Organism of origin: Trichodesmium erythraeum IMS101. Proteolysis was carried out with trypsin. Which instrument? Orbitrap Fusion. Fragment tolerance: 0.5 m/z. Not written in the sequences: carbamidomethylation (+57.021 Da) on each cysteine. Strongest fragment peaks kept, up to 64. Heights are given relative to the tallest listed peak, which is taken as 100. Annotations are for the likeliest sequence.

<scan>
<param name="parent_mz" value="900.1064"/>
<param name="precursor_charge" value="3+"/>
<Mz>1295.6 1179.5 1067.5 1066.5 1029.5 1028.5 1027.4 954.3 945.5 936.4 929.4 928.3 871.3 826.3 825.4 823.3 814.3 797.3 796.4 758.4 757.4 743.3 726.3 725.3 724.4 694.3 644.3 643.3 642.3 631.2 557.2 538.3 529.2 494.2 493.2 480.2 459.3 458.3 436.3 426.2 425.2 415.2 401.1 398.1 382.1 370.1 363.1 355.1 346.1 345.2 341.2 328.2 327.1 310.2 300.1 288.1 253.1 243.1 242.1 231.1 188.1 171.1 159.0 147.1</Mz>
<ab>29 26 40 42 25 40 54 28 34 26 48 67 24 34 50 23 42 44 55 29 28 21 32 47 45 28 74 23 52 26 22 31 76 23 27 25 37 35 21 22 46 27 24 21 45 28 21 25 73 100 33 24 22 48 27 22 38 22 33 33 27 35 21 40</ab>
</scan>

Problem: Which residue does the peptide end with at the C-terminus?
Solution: That is lysine (K).

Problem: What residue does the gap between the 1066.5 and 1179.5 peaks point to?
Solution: Gap 113.0: leucine or isoleucine (L/I), residue mass 113.1.

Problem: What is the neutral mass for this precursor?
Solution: 2697.297 Da, the result of (m/z minus 1.00728) times 3.

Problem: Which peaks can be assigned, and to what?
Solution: y(1) 147.1; imm W 159.0; b(2) 253.1; y(2) 310.2; b(3) 382.1; y(3) 425.2; b(8)²⁺ 436.3; b(4) 529.2; y(4) 538.3; b(5) 642.3; b(5) iso1 643.3; b(13)-H2O²⁺ or b(13)-NH3²⁺ 694.3; y(5) 724.4; b(6)-H2O 725.3; b(6) 743.3; b(7)-H2O 796.4; b(7) 814.3; y(6) 825.4; y(6) iso1 826.3; b(8) 871.3; b(9) 928.3; b(9) iso1 929.4; y(7)-NH3 936.4; b(10) 1027.4; b(10) iso1 1028.5; y(8) 1066.5; y(9) 1179.5

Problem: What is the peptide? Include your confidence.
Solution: DHEFLTAGGVFTEDLIQTWIDYK
Chance of being right: 0.99

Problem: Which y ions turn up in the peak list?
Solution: y1, y2, y3, y4, y5, y6, y8 and y9.

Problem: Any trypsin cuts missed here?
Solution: Count: 0.

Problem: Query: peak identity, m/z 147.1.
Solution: The peak at m/z 147.1 is the ion y(1), which here means the last residue (K), charge 1+.